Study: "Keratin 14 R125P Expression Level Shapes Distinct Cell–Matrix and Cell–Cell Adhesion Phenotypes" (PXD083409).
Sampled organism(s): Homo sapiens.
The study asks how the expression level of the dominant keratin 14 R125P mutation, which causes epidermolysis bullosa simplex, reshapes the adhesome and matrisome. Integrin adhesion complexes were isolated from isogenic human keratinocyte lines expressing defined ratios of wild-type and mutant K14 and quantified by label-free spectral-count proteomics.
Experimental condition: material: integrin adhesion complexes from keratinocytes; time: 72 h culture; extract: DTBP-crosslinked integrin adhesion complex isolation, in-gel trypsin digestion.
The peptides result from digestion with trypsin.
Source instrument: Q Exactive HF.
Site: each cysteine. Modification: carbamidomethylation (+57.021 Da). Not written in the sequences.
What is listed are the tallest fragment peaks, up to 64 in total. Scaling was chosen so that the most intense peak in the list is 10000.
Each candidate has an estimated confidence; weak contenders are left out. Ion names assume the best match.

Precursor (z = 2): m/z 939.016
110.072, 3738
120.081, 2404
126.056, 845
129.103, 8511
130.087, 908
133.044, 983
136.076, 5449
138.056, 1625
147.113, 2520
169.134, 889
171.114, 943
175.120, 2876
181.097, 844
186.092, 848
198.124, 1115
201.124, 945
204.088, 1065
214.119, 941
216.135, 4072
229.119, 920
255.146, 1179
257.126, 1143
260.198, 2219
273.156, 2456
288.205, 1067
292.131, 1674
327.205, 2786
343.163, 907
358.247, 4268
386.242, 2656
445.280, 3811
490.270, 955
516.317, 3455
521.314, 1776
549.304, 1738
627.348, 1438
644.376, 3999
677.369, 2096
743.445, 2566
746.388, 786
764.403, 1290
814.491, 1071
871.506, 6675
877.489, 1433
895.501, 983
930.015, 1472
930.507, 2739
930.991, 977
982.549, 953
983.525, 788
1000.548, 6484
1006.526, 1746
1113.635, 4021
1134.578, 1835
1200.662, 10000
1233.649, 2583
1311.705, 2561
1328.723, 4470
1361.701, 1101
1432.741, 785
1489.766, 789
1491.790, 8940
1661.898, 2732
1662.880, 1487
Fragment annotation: y1 +K = 147.113, y2 +L = 260.198, y4 +GQ = 445.280, y5 +A = 516.317, y6 +Q = 644.376, y7 +V = 743.445, y8 +A = 814.491, y9 +G = 871.506, y10 +E = 1000.548, y11 +L = 1113.635, y12 +S = 1200.662, y13 +Q = 1328.723, y14 +Y = 1491.790, y14^2+ = 746.388, y16 +GI = 1661.898, y17^2+ +K = 895.501, b2 +SK = 216.135, b3 +G = 273.156, b4 +I = 386.242, b5 +Y = 549.304, b6 +Q = 677.369, b7 +S = 764.403, b8 +L = 877.489, b9 +E = 1006.526, b11 +GA = 1134.578, b12 +V = 1233.649, b13 +Q = 1361.701, b14 +A = 1432.741, b15 +G = 1489.766, y1-18 = 129.103, y1-17 = 130.087, y6-17 = 627.348, y10-18 = 982.549, y10-17 = 983.525, y13-17 = 1311.705, b2-18 = 198.124, b3-18 = 255.146, a4 = 358.247, a5 = 521.314, prec-18^2+ = 930.015, prec-17^2+ = 930.507, int GI = 171.114, int SL = 201.124, int QAG = 257.126, int YQ = 292.131, immonium Y = 136.076
Peptide matches:
#1 SKGIYQSLEGAVQAGQLK 0.99
Modified residues: none; Monoisotopic mass: 1876.0054 Da; Explained intensity: 83%; Backbone bonds with an ion: 17 of 17; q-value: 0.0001; Observed mass: 1876.017 Da; Residues the ladder does not order: none